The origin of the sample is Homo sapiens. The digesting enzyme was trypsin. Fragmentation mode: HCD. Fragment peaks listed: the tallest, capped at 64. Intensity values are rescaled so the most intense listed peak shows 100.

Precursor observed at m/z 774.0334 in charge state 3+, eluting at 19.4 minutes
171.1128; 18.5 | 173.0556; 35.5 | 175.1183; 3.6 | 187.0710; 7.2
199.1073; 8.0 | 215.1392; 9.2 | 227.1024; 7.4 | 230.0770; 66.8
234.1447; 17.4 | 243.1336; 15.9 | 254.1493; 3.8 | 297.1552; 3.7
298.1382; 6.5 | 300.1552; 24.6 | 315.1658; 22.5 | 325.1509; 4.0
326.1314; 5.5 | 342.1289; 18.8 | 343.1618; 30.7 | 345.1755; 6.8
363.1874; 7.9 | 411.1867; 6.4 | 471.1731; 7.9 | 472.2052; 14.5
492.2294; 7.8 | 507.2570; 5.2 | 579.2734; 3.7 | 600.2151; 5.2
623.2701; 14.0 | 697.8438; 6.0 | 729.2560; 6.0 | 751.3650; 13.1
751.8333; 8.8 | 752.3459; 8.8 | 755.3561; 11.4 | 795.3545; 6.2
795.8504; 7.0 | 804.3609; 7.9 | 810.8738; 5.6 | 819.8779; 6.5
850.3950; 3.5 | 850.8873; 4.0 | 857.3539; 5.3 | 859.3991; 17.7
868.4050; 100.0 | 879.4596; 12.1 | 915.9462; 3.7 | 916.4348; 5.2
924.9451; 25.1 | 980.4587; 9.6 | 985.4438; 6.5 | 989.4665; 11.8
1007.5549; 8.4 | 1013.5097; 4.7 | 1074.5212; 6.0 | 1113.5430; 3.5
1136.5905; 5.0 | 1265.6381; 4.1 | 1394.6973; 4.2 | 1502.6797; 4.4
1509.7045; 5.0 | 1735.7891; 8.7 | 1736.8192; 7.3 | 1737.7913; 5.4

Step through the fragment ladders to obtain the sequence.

Precursor record: m/z 774.0334 | charge 3+ | neutral mass 2319.078 Da.

y ladder (C-terminus first), start = water + proton (19.018):
y2 234.1447: +215.1269 = perhaps K + S (order unknown)
y3 363.1874: +129.0427 = E
y4 492.2294: +129.0420 = E
y5 623.2701: +131.0407 = M
y6 751.3650: +128.0949 = K
y7 879.4596: +128.0946 = K
y8 1007.5549: +128.0953 = K
y9 1136.5905: +129.0356 = E
y10 1265.6381: +129.0476 = E
y12 1509.7045: +244.0664 = perhaps D + E (order unknown)
y14 1735.7891: +226.0846 = perhaps E + P (order unknown)
Mass difference, last y ion to MH+: 584.30 = a gap, left open

b ladder (N-terminus first), start = proton (1.007):
b? 173.0556: +172.0483 = perhaps D + G (order unknown)
b? 230.0770: +57.0214 = G
b? 343.1618: +113.0848 = L/I
b? 472.2052: +129.0434 = E

Joining the ladders at b 472.2052 and y 1735.7891: 113.10 = L/I

Putting the steps together: (172.0483 Da)GLEL(226.0846 Da)(244.0664 Da)EEKKKMEE(215.1269 Da). This is not a full sequence. Leu and Ile weigh the same, so both are written L.

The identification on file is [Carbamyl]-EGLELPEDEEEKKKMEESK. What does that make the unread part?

[Carbamyl]-E weighs 172.048, for the gap of 172.0483.
PE weighs 226.095, for the gap of 226.0846.
DE weighs 244.070, for the gap of 244.0664.
SK weighs 215.127, for the gap of 215.1269.
Total: 2319.079 Da calculated, 2319.078 Da from the precursor.

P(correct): 0.99
Fragment assignments:
868.4050,y14²⁺
230.0770,b2
173.0556,b1
343.1618,b3
924.9451,y15²⁺
300.1552,internal GLE
315.1658,a3
342.1289,internal PED
171.1128,internal GL
859.3991,y14-H2O²⁺
234.1447,y2
243.1336,internal LE
472.2052,b4
623.2701,y5
751.3650,y6
879.4596,y7
989.4665,y16²⁺
755.3561,y12²⁺
980.4587,y16-H2O²⁺
215.1392,internal LE-CO
1735.7891,y14
1007.5549,y8
199.1073,internal PE-CO
471.1731,internal PEDE
363.1874,y3
492.2294,y4
227.1024,internal PE
345.1755,y3-H2O
819.8779,y13²⁺
729.2560,internal PEDEEE
697.8438,y11²⁺
1074.5212,y18²⁺
810.8738,y13-H2O²⁺
600.2151,internal PEDEE
916.4348,y15-NH3²⁺
1509.7045,y12
1136.5905,y9
1265.6381,y10
325.1509,b3-H2O
915.9462,y15-H2O²⁺